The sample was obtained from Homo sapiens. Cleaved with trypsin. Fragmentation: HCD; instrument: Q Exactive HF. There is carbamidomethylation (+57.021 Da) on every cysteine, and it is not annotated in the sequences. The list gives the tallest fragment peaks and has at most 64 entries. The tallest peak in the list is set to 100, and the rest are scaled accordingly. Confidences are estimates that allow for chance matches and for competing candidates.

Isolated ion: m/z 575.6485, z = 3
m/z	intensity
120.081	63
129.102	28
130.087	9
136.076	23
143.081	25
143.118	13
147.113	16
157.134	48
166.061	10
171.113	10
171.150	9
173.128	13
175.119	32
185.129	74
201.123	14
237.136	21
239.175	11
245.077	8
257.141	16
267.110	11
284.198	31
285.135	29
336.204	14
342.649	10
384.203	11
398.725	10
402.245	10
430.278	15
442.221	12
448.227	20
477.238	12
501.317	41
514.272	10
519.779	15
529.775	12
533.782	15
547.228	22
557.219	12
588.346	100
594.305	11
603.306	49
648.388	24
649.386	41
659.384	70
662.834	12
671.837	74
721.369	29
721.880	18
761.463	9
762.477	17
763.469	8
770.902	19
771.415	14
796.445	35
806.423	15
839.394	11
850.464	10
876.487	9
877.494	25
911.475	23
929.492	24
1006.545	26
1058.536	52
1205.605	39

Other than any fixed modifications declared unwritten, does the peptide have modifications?
No, there is none to report.

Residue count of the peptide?
16 residues.

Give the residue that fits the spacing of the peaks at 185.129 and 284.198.
The step is 99.069; valine (V) has residue mass 99.068 and matches it.

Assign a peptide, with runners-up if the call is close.
LAVVHFFDHASAALAR [very high, 99%]

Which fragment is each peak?
m/z 120.081: imm F
m/z 143.081: internal AA
m/z 143.118: internal AV-28
m/z 157.134: a(2)
m/z 171.113: internal AV
m/z 175.119: y(1)
m/z 185.129: b(2)
m/z 237.136: internal VH
m/z 257.141: internal HF-28
m/z 284.198: b(3)
m/z 285.135: internal HF
m/z 336.204: internal VVH
m/z 384.203: internal VHF
m/z 398.725: y(8)^2+
m/z 430.278: y(4)
m/z 501.317: y(5)
m/z 514.272: y(14)^3+
m/z 529.775: y(10)^2+
m/z 533.782: b(9)^2+
m/z 547.228: internal HFFD
m/z 588.346: y(6)
m/z 594.305: y(11)-18^2+
m/z 603.306: y(11)^2+
m/z 649.386: b(6)-18
m/z 659.384: y(7)
m/z 662.834: y(12)-18^2+
m/z 671.837: y(12)^2+
m/z 721.369: y(13)^2+
m/z 770.902: y(14)^2+
m/z 796.445: y(8)
m/z 806.423: y(15)^2+
m/z 911.475: y(9)
m/z 929.492: b(8)
m/z 1058.536: y(10)
m/z 1205.605: y(11)